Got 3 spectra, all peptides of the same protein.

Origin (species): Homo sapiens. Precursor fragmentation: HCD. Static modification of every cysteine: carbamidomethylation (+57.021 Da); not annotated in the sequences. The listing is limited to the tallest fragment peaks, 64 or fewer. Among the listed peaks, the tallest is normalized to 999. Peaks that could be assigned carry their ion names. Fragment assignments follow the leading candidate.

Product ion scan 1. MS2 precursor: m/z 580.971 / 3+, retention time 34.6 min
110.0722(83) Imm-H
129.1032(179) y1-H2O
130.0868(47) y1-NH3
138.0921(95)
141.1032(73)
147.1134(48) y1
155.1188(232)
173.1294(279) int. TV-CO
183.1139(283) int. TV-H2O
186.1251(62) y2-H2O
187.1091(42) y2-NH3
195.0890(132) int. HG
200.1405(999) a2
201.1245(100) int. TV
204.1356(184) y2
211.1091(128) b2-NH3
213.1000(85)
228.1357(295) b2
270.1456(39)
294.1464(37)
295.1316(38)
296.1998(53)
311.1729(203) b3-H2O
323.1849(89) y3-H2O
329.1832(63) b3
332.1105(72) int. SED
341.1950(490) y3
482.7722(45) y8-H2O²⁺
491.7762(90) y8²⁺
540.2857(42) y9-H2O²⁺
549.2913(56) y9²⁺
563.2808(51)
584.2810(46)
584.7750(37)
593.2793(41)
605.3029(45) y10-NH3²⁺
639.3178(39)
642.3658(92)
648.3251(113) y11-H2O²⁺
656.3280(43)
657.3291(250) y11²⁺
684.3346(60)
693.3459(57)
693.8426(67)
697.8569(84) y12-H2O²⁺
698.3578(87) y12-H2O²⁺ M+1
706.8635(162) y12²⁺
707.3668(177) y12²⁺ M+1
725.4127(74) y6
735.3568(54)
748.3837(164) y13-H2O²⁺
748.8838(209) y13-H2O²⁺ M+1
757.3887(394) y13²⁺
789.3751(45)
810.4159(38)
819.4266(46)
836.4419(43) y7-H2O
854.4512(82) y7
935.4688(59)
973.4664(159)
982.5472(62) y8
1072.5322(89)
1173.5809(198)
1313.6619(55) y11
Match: NLTVSEDKERLDHGK
Confidence: 0.99
Alternative assignments: -

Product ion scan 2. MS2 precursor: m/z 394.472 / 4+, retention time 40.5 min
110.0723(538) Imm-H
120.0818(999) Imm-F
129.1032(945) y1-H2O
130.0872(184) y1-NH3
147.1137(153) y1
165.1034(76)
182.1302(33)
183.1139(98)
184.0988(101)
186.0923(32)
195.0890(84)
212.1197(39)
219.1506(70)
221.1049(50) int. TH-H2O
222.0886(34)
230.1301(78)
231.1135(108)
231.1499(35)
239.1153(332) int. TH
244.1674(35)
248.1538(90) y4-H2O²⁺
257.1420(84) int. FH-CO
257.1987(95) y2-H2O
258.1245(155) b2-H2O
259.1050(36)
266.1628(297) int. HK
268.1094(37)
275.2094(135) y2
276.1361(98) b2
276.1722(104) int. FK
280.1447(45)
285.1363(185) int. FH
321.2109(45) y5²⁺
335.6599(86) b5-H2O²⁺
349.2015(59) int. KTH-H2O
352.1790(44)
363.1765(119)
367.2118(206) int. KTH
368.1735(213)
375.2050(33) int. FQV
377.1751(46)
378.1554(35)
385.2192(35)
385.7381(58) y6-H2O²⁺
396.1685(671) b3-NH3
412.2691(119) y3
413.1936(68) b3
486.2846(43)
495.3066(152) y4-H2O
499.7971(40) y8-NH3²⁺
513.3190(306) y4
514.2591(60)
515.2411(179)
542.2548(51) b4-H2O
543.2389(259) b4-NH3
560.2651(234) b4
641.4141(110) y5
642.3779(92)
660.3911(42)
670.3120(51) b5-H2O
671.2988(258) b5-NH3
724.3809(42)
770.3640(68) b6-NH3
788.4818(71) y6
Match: QFHFQVFKTHKK
Confidence: 0.99
Alternative assignments: -

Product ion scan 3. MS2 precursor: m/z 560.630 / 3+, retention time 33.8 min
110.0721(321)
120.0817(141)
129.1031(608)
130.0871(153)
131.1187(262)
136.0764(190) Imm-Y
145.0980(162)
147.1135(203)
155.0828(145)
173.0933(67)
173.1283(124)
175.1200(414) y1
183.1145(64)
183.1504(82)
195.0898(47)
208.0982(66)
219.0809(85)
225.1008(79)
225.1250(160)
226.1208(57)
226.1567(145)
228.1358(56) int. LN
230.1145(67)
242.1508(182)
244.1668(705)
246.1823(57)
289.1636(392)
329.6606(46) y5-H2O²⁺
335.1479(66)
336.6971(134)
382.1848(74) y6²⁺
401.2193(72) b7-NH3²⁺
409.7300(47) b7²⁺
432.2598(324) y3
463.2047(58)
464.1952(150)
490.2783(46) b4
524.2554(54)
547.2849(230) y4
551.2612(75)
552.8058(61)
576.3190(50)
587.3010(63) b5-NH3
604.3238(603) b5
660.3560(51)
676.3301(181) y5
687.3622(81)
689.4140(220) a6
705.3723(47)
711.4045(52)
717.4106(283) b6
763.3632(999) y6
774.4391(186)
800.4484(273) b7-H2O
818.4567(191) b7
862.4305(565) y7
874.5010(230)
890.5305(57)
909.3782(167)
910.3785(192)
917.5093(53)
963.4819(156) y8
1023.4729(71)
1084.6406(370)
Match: GRYLNLTVSEDKER
Confidence: 0.99
Alternative assignments: -

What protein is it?
Histone-lysine N-methyltransferase SETMAR (SETMAR, Q53H47).

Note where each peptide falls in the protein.
QFHFQVFKTHKK (138-149), GRYLNLTVSEDKER (264-277), NLTVSEDKERLDHGK (268-282).

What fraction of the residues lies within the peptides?
31 of its 684 residues (5%).